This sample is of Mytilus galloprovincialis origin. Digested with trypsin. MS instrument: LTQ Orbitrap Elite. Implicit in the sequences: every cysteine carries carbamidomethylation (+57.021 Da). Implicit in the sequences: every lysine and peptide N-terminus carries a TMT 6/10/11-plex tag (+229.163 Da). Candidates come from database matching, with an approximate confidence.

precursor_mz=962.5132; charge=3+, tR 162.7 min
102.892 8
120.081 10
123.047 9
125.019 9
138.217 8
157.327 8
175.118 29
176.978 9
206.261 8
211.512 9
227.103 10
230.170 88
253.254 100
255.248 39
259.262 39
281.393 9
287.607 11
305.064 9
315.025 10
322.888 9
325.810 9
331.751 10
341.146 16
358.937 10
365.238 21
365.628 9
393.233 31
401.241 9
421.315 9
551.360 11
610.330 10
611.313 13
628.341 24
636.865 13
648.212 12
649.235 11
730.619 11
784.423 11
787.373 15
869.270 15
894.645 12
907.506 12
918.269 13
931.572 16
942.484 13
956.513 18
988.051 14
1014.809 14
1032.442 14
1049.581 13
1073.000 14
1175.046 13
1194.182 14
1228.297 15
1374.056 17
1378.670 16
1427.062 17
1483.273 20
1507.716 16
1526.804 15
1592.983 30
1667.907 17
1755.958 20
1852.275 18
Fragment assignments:
m/z 175.118: y1
m/z 230.170: tag ion
m/z 365.238: a1
m/z 393.233: b1
m/z 610.330: y5-H2O
m/z 611.313: y5-NH3
m/z 628.341: y5
m/z 784.423: y7
m/z 956.513: y9
m/z 1378.670: y12
m/z 1507.716: y13
Likeliest peptide: YVSAEKLEEYMQATGVPENLR (confidence 0.90)
Bond coverage: 7 of 20; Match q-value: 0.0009; Species: Mytilus galloprovincialis; Measured neutral mass: 2884.518 Da; Order not fixed by the main ion series: V2-E8, Y10-Q12, A13-T14, G15-V16, P17-L20